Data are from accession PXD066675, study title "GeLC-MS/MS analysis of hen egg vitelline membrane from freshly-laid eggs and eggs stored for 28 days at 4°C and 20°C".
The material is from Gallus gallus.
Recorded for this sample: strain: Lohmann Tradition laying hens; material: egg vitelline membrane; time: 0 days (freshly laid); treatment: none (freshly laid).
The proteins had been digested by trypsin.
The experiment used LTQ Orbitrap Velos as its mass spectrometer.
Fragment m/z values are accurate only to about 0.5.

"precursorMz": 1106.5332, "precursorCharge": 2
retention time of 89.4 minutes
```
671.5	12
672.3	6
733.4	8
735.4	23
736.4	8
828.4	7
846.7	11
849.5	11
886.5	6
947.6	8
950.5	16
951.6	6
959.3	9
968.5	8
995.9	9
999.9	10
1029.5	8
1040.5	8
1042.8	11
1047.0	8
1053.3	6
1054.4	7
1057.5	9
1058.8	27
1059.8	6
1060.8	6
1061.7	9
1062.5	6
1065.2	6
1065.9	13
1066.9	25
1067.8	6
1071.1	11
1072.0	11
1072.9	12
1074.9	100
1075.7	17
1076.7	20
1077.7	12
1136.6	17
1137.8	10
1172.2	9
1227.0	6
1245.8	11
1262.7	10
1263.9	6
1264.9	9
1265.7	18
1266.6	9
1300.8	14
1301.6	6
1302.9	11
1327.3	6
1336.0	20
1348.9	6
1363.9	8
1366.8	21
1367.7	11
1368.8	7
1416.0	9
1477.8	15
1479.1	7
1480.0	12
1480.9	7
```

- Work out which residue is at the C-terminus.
  Lysine, K.

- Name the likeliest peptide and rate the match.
  1. TINFEKLTEWTNPNTM(+15.99)EK - 0.99

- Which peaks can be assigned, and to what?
  735.4 -> y6+; 1366.8 -> y11+; 1076.7 -> b9+; 1265.7 -> y10+; 1136.6 -> y9+; 950.5 -> y8+; 1477.8 -> b12+; 1077.7 -> b9+ isotope; 846.7 -> b7+; 1245.8 -> b10-NH3+; 849.5 -> y7+; 1367.7 -> y11+ isotope; 1137.8 -> y9+ isotope; 1262.7 -> b10+; 1266.6 -> y10+ isotope; 1363.9 -> b11+; 947.6 -> b8+; 736.4 -> y6+ isotope; 733.4 -> b6+; 951.6 -> y8+ isotope

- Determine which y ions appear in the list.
  y6, y7, y8, y9, y10 and y11.

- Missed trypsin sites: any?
  Yes; the enzyme missed 1, after K6.

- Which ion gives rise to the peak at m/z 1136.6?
  The signal at m/z 1136.6 is annotated y9+: the last 9 residues (WTNPNTMEK), charge 1+.